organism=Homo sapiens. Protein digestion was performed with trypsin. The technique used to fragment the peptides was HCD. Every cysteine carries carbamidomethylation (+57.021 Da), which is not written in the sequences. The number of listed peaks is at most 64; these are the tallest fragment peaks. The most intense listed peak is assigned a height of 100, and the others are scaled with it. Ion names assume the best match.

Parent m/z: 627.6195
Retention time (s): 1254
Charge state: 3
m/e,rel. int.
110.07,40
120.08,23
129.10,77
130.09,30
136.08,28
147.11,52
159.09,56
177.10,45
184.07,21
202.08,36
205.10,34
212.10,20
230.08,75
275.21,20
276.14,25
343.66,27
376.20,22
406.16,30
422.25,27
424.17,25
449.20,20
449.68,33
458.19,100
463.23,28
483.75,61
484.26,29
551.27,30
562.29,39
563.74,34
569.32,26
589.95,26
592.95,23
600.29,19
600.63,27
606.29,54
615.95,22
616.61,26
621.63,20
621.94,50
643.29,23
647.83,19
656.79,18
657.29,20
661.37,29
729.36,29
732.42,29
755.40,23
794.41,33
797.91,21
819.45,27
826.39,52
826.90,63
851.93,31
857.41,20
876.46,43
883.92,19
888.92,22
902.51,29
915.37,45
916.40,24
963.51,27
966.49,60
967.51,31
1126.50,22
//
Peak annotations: 147.11 is y1; 275.21 is y2; 422.25 is y3; 569.32 is y4; 755.40 is y5; 966.49 is y7; 483.75 is y7^2+; 647.83 is y10^2+; 729.36 is y11^2+; 826.39 is y13^2+; 551.27 is y13^3+; 883.92 is y14^2+; 230.08 is b2; 424.17 is b4; 915.37 is b8; 458.19 is b8^2+; 563.74 is b10^2+; 656.79 is b11^2+; 129.10 is y1-H2O; 130.09 is y1-NH3; 449.20 is b8-H2O^2+; 449.68 is b8-NH3^2+; 202.08 is a2; 606.29 is prec-CH4SO^3+; 621.63 is prec-H2O^3+; 621.94 is prec-NH3^3+; 212.10 is internal PN; 276.14 is internal M[Oxidation]K; 110.07 is H immonium; 120.08 is F immonium; 136.08 is Y immonium; 159.09 is W immonium; 657.29 is b11^2+ isotope; 826.90 is y13^2+ isotope
Candidate: NDGHYRGDPNWFM[Oxidation]KK (almost certain, 99%)
Mods: oxidation on M13
Formula: C83H117N25O24S
Monoisotopic mass: 1879.8424 Da
From protein: Transgelin (TAGLN, Q01995)
Species: Homo sapiens
Precursor neutral mass: 1879.837 Da
Order taken from the database: G3-H4, R6-D8, P9-N10